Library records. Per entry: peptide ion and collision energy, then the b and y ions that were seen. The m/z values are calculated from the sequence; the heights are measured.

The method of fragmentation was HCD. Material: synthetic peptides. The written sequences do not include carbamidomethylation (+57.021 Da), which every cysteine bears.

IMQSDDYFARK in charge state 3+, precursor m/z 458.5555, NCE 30
147.113	15	y1
245.132	15	b2
261.163	7	y4++
303.214	13	y2
342.695	28	y5++
373.190	3	b3
374.251	49	y3
400.208	20	y6++
457.722	11	y7++
501.238	36	y8++
521.319	80	y4
565.267	28	y9++
630.788	49	y10++
684.383	59	y5
799.410	36	y6
914.437	33	y7
1001.469	100	y8
1129.527	7	y9

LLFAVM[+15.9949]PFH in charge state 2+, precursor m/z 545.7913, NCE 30
156.077	24	y1
227.175	87	b2
303.145	6	y2
323.655	12	y5++
359.173	3	y6++
374.244	19	b3
400.198	100	y3
432.707	23	y7++
445.281	5	b4
547.233	31	y4
646.302	41	y5
717.339	58	y6
864.407	99	y7
977.491	8	y8

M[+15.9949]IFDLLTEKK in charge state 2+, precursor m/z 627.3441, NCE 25
147.113	12	y1
261.127	64	b2
275.208	26	y2
404.250	6	y3
408.195	20	b3
497.284	8	y8++
505.298	19	y4
523.222	24	b4
553.826	3	y9++
618.382	15	y5
636.306	10	b5
731.466	28	y6
749.390	7	b6
846.493	28	y7
850.438	2	b7
979.480	5	b8
993.562	100	y8
1106.646	7	y9

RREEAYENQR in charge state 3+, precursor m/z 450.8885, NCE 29
175.119	100	y1
221.630	18	b3++
286.151	86	b4++
303.178	21	y2
321.670	17	b5++
403.201	26	b6++
417.220	62	y3
467.723	57	b7++
524.744	73	b8++
546.263	86	y4
588.773	25	b9++
597.779	52	y9++
709.326	57	y5
780.363	64	y6
909.406	18	y7

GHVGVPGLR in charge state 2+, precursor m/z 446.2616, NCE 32
175.119	10	y1
195.088	100	b2
294.156	17	b3
351.178	7	b4
417.751	6	y8++
442.277	31	y4
450.246	4	b5
541.346	5	y5
598.367	81	y6
697.436	72	y7

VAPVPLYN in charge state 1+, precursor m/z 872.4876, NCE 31
133.061	2	y1
171.113	3	b2
268.166	26	b3
296.124	48	y2
367.234	6	b4
409.208	4	y3
464.287	2	b5
506.261	100	y4
577.371	3	b6
605.329	2	y5
702.382	9	y6
740.434	2	b7

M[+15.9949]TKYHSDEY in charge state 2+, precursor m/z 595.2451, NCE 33
182.081	53	y1
249.090	22	b2
311.124	9	y2
339.157	10	b5++
382.673	8	b6++
440.187	100	b7++
471.204	6	y7++
504.708	59	b8++
540.249	21	b4
650.242	31	y5
677.308	28	b5
764.340	7	b6
813.305	22	y6
879.367	16	b7
941.400	20	y7
1008.409	11	b8
1042.448	13	y8